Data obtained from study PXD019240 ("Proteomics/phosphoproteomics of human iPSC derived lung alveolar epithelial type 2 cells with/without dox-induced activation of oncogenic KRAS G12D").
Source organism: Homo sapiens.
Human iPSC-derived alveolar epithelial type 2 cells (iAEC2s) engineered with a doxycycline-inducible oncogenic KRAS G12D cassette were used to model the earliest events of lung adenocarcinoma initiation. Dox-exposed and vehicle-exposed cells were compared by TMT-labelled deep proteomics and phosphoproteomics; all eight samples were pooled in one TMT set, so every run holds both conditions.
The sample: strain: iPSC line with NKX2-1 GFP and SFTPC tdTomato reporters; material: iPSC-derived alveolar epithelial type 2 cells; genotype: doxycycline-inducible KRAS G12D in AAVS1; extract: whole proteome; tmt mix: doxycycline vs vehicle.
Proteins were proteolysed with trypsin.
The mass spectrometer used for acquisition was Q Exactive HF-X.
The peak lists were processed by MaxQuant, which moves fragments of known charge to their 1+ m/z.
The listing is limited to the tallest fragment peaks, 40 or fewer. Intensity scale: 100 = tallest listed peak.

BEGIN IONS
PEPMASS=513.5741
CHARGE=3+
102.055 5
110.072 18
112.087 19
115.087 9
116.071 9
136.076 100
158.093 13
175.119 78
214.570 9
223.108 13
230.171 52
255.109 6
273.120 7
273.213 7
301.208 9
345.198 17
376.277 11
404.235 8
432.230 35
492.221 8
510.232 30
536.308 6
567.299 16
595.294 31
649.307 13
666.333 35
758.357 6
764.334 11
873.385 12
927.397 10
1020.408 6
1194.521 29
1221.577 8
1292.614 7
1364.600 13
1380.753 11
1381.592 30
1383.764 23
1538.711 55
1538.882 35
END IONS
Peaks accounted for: immonium Y 136.076, y1 175.119, precursor 1538.711, intact tag 230.171, b2 432.230, y5 666.333, b3 595.294, y4 510.232, y9 1194.521, immonium R-NH3 112.087, b1 345.198, a3 567.299, b9 1364.600, y1-NH3 158.093, y5-NH3 649.307, b5 873.385, y6-NH3 764.334, y7-NH3 927.397, y4-H2O 492.221, a2 404.235, y2-NH3 273.120, b4 758.357
Matches:
1. [TMT6plex]-DSYYDRGYDR (99%)
PTMs: a TMT 6/10/11-plex tag on the N-terminus
Formula: C64[13C]4H96N17[15N]O23
Calculated monoisotopic mass: 1537.7000 Da
Explained intensity: 73%
Bonds covered: 7 of 9
From protein: Transformer-2 protein homolog alpha (TRA2A, Q13595)
Species: Homo sapiens
Residues whose order the peaks leave open: G7-D9